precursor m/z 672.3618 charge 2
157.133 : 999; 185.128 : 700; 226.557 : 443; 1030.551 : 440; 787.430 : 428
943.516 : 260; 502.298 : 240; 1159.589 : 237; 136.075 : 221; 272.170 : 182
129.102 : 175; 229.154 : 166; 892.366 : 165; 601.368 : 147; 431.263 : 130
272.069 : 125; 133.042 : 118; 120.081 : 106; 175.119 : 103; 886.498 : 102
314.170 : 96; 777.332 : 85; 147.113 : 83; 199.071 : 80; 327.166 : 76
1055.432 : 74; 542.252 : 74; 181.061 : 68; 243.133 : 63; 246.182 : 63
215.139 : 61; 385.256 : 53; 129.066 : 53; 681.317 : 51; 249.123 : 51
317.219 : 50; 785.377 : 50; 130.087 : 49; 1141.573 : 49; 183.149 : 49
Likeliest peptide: ALESGVDAVANAVK
Match probability: 0.99
Formula: C57H98N16O21
Calculated mass: 1342.7092 Da
Precursor mass error: -0.1 ppm
Share of listed intensity explained: 67%
Species: Fervidobacterium changbaicum
Measured neutral mass: 1342.709 Da
Peak assignments: y1-H2O+ at 129.10, y1-NH3+ at 130.09, y1+ at 147.11, a2+ at 157.13, b2+ at 185.13, internal LE-CO at 215.14, y2-NH3+ at 229.15, internal LE at 243.13, y2+ at 246.18, b3+ at 314.17, y3+ at 317.22, y4+ at 431.26, y5+ at 502.30, y6+ at 601.37, y8+ at 787.43, y9+ at 886.50, y10+ at 943.52, y11+ at 1030.55, y12-H2O+ at 1141.57, y12+ at 1159.59

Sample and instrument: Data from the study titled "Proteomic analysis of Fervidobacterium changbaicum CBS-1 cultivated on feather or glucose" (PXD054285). The biological source of the sample is Fervidobacterium changbaicum. Experimental condition: strain: CBS-1; genome: CP026721. Proteolytic enzyme: trypsin. Measured on Orbitrap Exploris 480.